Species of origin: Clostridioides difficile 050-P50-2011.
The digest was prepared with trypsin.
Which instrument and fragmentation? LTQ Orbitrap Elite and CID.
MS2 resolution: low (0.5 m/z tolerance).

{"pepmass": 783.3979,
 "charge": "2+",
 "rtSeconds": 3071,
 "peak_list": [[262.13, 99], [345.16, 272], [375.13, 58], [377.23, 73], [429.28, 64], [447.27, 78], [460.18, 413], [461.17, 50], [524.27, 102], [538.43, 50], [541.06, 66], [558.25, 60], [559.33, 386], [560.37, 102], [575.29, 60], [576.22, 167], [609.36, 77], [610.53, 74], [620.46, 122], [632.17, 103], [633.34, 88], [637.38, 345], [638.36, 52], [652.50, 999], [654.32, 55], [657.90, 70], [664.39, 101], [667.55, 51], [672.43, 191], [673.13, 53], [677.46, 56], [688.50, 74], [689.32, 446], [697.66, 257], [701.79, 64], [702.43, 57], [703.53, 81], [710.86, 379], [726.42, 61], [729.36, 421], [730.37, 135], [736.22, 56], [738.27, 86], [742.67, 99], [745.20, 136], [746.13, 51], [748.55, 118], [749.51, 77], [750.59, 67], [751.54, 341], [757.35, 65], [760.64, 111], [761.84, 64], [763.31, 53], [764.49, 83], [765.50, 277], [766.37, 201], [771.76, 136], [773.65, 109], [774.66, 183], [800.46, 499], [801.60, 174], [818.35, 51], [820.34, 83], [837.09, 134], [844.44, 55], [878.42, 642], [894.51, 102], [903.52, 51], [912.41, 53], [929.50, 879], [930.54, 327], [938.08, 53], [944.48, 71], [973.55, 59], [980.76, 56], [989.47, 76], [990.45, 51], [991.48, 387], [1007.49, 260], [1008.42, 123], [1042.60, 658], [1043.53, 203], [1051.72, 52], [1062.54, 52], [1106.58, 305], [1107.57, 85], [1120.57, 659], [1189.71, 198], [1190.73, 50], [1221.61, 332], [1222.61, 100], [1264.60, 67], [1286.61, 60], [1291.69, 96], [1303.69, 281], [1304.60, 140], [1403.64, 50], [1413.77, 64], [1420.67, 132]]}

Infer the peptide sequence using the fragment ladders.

Taking the precursor at m/z 783.3979 with its charge of 2+, we get a neutral mass of 1564.781 Da.

Starting from water plus a proton (19.018), the y series reads from the C-terminus:
y(n) 345.16: +326.14 = a mass that would fit Y + Y
y(n) 460.18: +115.02 = D
y(n) 559.33: +99.15 = V
y(n) 672.43: +113.10 = L/I
y(n) 729.36: +56.93 = G
y(n) 800.46: +71.10 = A
y(n) 929.50: +129.04 = E
y(n) 1042.60: +113.10 = L/I
y(n) 1189.71: +147.11 = a mass that would fit F, or M(+15.99)
y(n) 1303.69: +113.98 = N
Step from the final y ion to the whole peptide (MH+): 262.10 = possibly D + F, or D + M(+15.99), or M + M, or V + Y

With a proton (1.007) as the starting point, the b ladder from the N-terminus reads:
b(n) 377.23: +376.22 = residues left unassigned
b(n) 524.27: +147.04 = a mass that would fit F, or M(+15.99)
b(n) 637.38: +113.11 = L/I
b(n) 766.37: +128.99 = E
b(n) 894.51: +128.14 = possibly K/Q, or A + G
b(n) 1007.49: +112.98 = L/I
b(n) 1106.58: +99.09 = V
b(n) 1221.61: +115.03 = D
Delta mass, final b ion to full peptide (MH+ minus water): 326.17 = a mass that would fit Y + Y

These singly charged ions give only part of the sequence: [262.10]N[147.04]LEAGLVD[326.14]. I and L are not distinguished.

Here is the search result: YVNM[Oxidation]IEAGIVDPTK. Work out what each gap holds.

Gap 262.10 -> YV (262.132)
Gap 147.04 -> M[Oxidation] (147.035)
Gap 326.14 -> PTK (326.195)
Its calculated mass is 1564.781 Da, and the precursor gives 1564.781.

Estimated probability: 99%
Marked peaks: 345.16 y3 | 377.23 b3 | 460.18 y4 | 461.17 y4 isotope | 524.27 b4 | 559.33 y5 | 560.37 y5 isotope | 609.36 a5 | 637.38 b5 | 638.36 b5 isotope | 652.50 y12 2+ | 654.32 y6-H2O | 672.43 y6 | 729.36 y7 | 730.37 y7 isotope | 738.27 a6 | 766.37 b6 | 774.66 precursor-H2O 2+ | 800.46 y8 | 801.60 y8 isotope | 820.34 b7-NH3 | 894.51 b8 | 912.41 y9-NH3 | 929.50 y9 | 930.54 y9 isotope | 989.47 b9-H2O | 1007.49 b9 | 1008.42 b9 isotope | 1042.60 y10 | 1043.53 y10 isotope | 1106.58 b10 | 1107.57 b10 isotope | 1189.71 y11 | 1190.73 y11 isotope | 1221.61 b11 | 1222.61 b11 isotope | 1286.61 y12-NH3 | 1303.69 y12 | 1304.60 y12 isotope